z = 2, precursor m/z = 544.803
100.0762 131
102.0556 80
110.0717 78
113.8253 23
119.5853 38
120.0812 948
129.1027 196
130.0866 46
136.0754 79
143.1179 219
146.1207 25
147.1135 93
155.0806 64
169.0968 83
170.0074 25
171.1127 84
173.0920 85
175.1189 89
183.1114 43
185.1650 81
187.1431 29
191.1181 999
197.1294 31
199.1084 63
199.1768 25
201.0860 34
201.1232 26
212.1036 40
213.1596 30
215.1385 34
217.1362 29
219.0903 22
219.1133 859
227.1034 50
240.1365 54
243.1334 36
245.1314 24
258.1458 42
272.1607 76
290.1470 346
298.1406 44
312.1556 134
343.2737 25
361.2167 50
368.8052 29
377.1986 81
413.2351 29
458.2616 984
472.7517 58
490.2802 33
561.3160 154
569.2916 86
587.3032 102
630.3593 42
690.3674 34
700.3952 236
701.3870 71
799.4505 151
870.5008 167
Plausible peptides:
1. AFAVIEPAE[+14.0157]K (probable, 85%)
Modified residues: methylation on E9 | Molecular formula: C51H81N11O15 | Cleavages seen: 7 of 9 | Protein's organism: Bacillus subtilis
Identified fragments:
  147.11 y1
  458.26 y4
  587.30 y5
  700.40 y6
  870.50 y8
  219.11 b2
  290.15 b3
  799.45 b8
  129.10 y1-H2O
  130.09 y1-NH3
  272.16 y2-H2O
  569.29 y5-H2O
  191.12 a2
  143.12 internal-AV-CO
  169.10 internal-PA
  171.11 internal-AV
  185.17 internal-VI-CO
  199.11 internal-EP-CO
  213.16 internal-VI
  215.14 internal-IE-CO
  227.10 internal-EP
  243.13 internal-IE
  298.14 internal-EPA
  312.16 internal-PAE[+14.0157]
  102.06 imm E
  120.08 imm F

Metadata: Taxonomy: Bacillus subtilis subsp. subtilis str. 168. Recorded for this sample: strain: 168. Enzyme: trypsin. Instrument = Q Exactive.